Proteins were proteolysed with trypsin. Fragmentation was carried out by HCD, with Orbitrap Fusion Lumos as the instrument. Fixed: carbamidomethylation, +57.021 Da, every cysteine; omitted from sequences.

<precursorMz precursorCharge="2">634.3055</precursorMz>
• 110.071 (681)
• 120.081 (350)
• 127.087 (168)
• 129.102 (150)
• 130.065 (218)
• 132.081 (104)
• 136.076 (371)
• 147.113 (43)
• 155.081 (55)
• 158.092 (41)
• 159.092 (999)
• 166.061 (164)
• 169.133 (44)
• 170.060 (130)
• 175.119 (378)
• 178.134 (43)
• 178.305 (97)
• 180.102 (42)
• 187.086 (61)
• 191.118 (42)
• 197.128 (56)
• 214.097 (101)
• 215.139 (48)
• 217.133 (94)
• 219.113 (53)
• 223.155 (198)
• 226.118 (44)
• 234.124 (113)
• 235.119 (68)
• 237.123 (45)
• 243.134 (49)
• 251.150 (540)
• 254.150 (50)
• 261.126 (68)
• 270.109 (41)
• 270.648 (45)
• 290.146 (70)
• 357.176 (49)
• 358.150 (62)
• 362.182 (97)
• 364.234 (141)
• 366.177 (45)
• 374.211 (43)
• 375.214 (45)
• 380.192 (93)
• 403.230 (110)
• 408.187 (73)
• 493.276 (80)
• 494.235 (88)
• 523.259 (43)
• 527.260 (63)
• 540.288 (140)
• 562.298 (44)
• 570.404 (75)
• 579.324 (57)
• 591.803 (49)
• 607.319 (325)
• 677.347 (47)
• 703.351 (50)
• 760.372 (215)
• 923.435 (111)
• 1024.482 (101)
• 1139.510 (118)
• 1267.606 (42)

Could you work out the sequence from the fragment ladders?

The precursor has m/z 634.3055 and charge 2+, which gives a neutral mass of 1266.596 Da.

The y ladder begins at 19.018 (water plus a proton) and is read from the C-terminus:
y1 175.119: +156.101 = R
y2 290.146: +115.027 = D
y3 403.230: +113.084 = L/I
y4 540.288: +137.058 = H
y5 703.351: +163.063 = Y
y6 760.372: +57.021 = G
y7 923.435: +163.063 = Y
y8 1024.482: +101.047 = T
y9 1139.510: +115.028 = D
What is left from the last y ion to MH+: 128.09 = K

Matched peptide: KDTYGYHIDR. Calculated mass: 1266.599 Da. Caveat: nothing in these steps tells L from I.

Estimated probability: 99%
Peak labels: y1+ 175.12 | y2+ 290.15 | y3+ 403.23 | y4+ 540.29 | y5+ 703.35 | y6+ 760.37 | y7+ 923.44 | y8+ 1024.48 | y9+ 1139.51 | y1-NH3+ 158.09 | y4-NH3+ 523.26 | b2-H2O+ 226.12 | parent+ 1267.61 | int. GYH 358.15 | int. HID 366.18 | H immonium 110.07 | Y immonium 136.08